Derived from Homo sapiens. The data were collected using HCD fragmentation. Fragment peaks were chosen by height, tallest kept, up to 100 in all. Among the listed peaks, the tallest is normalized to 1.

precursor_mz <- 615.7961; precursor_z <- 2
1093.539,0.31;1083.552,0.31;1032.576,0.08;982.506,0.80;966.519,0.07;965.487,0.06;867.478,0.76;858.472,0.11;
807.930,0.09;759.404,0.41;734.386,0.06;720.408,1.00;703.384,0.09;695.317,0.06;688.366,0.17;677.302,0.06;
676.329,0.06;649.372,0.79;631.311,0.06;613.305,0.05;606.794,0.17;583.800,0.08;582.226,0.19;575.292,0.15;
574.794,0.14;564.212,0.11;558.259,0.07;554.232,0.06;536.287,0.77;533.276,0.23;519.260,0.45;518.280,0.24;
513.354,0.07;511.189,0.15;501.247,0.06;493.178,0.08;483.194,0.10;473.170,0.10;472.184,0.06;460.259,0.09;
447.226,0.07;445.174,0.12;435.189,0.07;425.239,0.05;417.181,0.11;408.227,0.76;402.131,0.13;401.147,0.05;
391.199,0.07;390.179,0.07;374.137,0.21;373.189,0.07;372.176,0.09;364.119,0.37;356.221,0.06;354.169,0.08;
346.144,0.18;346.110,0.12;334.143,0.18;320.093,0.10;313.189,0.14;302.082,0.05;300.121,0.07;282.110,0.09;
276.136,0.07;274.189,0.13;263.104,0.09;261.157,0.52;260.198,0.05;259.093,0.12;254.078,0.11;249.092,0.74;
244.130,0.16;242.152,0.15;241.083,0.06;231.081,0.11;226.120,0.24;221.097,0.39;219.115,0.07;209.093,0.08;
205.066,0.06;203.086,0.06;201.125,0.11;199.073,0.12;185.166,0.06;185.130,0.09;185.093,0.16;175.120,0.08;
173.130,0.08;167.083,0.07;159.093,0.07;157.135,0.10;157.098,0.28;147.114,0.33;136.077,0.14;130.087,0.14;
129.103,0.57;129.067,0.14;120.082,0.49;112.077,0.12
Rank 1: M[Oxidation]TDFAIQFNK
Assignment confidence: very strong, 99%
Other contenders: none
Modified residues: oxidation on M1
Monoisotopic mass: 1229.5751 Da
Cleavages seen: 9 of 9
Protein match: AP-2 complex subunit beta (AP2B1, P63010)
Residues: 750-759
Organism: Homo sapiens
Interpreted peaks: 720.408 -> y6, 982.506 -> y8, 649.372 -> y5, 536.287 -> y4, 867.478 -> y7, 408.227 -> y3, 249.092 -> b2, 129.103 -> y1-H2O, 261.157 -> y2, 120.082 -> imm F, 519.260 -> y4-NH3, 221.097 -> a2, 364.119 -> b3, 147.114 -> y1, 1083.552 -> y9, 533.276 -> y9-H2O 2+, 582.226 -> b5, 334.143 -> internal DFA, 606.794 -> parent-H2O 2+, 185.093 -> b2-CH4SO, 244.130 -> y2-NH3, 242.152 -> internal IQ, 511.189 -> b4, 130.087 -> y1-NH3, 313.189 -> internal AIQ, 346.110 -> b3-H2O, 231.081 -> b2-H2O, 564.212 -> b5-H2O, 157.135 -> internal AI-CO, 483.194 -> a4, 263.104 -> internal DF, 460.259 -> internal FAIQ, 185.130 -> internal AI, 703.384 -> y6-NH3, 583.800 -> parent-CH4SO 2+, 493.178 -> b4-H2O, 276.136 -> internal QF, 390.179 -> internal QFN, 447.226 -> internal DFAI, 300.121 -> b3-CH4SO, 391.199 -> y3-NH3, 435.189 -> internal TDFA, 219.115 -> internal FA, 631.311 -> b6-CH4SO, 695.317 -> b6, 677.302 -> b6-H2O, 965.487 -> y8-NH3, 554.232 -> a5